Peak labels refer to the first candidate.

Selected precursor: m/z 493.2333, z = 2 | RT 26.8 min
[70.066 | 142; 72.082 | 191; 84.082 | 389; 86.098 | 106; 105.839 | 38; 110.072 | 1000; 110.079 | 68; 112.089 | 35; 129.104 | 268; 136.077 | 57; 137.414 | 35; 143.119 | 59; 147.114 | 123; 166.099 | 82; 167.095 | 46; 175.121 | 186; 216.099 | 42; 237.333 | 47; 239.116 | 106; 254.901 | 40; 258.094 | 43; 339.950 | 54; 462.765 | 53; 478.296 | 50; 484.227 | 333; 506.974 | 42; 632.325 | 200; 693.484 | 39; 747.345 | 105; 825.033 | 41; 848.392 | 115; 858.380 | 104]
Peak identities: y1 +R 175.121; y5 632.325; y6 +D 747.345; y7 +T 848.392; b2 +HT 239.116; p-H2O^2+ 484.227; int PC[Carbamidomethyl] 258.094; Imm-P 70.066; Imm-L/I 86.098; Imm-H 110.072; Imm-R-NH3 112.089
Best candidate: HTDSPC[Carbamidomethyl]LR
Match probability: 0.95
Competing matches: none
PTMs: carbamidomethylation on C6
Calculated monoisotopic mass: 984.4447 Da
Intensity explained: 56%
Precursor neutral mass: 984.452 Da
Peptide ends: one end was not made by the enzyme
Order not shown by the fragments: S4-L7

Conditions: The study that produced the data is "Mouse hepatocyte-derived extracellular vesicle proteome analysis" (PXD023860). Material from Mus musculus was analysed. EVs from 48 h serum-free AML12 conditioned medium by sequential centrifugation and double 100,000 g ultracentrifugation; Rapigest lysis, reduction, alkylation, trypsin digestion; nanoLC-MS/MS on Q Exactive, positive mode, top-10 DDA, m/z 400-1600. Conditions of this sample: strain: AML12; material: extracellular vesicles from hepatocyte conditioned medium; genotype: wild type; medium: serum-free medium; time: 48 h conditioning; extract: ultracentrifugation EV pellet. Enzymatic digestion was performed using trypsin. For these measurements the instrument was Q Exactive.